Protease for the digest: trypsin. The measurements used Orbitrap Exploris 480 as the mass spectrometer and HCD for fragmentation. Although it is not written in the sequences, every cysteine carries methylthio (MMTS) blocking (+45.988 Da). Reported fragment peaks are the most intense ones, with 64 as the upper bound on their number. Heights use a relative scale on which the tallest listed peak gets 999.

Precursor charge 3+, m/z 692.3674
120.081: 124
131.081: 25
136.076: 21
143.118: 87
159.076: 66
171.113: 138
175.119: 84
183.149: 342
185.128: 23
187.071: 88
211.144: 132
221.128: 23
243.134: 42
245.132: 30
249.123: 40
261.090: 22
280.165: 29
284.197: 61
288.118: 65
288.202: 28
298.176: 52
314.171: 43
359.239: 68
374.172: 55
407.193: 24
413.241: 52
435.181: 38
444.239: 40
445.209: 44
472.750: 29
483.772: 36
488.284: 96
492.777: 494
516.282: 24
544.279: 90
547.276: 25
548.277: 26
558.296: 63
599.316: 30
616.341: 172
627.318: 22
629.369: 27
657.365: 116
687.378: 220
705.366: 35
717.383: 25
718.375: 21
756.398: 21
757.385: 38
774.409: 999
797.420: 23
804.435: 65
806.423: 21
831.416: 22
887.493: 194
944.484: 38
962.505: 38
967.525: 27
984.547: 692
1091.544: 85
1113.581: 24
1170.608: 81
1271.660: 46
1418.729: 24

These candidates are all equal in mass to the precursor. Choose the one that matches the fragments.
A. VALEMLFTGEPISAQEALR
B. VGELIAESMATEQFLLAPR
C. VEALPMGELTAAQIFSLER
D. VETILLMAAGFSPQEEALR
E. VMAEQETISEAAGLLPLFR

A (VALEMLFTGEPISAQEALR). How many b and y ions does each candidate match? 22 for A, 1 for B, 2 for C, 4 for D and 1 for E.

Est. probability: 99%
Identified fragments: immonium F 120.081; int. TG-CO 131.081; a2 143.118; int. TG 159.076; b2 171.113; y1 175.119; int. PI-CO 183.149; int. AL 185.128; int. GE 187.071; int. PI 211.144; int. FT-CO 221.128; int. LE 243.134; int. ML 245.132; int. FT 249.123; int. EM 261.090; int. PIS-H2O 280.165; b3 284.197; int. TGE 288.118; y2 288.202; int. PIS 298.176; int. ALE 314.171; y3 359.239; int. LEM 374.172; b4 413.241; int. ALEM 445.209; y9-H2O(2+) 483.772; y4 488.284; y9(2+) 492.777; a5 516.282; b5 544.279; y5-NH3 599.316; y5 616.341; a6 629.369; b6 657.365; y6 687.378; y7-H2O 756.398; y7-NH3 757.385; y7 774.409; b7 804.435; y8 887.493; b9-H2O 944.484; b9 962.505; y9-NH3 967.525; y9 984.547; b10 1091.544; y10 1113.581; y11 1170.608; y12 1271.660; y13 1418.729